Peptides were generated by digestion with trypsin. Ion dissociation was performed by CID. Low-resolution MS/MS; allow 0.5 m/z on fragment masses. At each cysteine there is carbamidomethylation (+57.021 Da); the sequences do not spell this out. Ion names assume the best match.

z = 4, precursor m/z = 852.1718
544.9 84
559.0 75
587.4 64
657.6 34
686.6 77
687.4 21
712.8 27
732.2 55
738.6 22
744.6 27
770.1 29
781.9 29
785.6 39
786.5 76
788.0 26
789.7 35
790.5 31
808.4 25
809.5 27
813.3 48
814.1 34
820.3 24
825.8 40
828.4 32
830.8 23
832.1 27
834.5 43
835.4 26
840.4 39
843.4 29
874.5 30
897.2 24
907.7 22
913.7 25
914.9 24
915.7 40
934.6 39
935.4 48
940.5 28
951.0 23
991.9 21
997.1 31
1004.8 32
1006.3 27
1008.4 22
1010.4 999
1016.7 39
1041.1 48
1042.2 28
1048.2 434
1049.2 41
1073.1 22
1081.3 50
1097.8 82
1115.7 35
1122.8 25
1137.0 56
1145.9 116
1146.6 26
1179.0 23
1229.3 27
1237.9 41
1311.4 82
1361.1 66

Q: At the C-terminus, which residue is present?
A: R, arginine.

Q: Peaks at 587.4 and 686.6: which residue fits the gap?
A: With a residue mass of 99.1, valine (V) matches the gap of 99.2.

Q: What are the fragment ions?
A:
  587.4 y5
  686.6 y6
  785.6 y7
  1097.8 y19²⁺
  1010.4 y26³⁺
  1048.2 y27³⁺
  1311.4 b22²⁺
  687.4 y6 M+1

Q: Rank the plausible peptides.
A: TYLPEGPKYYPDDQISDHPEQFVVGEIIR, very strong, 99%

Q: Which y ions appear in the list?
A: y5, y6, y7, y19, y26 and y27.

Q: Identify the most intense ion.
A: Ion y26³⁺ is the peak at m/z 1010.4: the last 26 residues (PEGPKYYPDDQISDHPEQFVVGEIIR), charge 3+.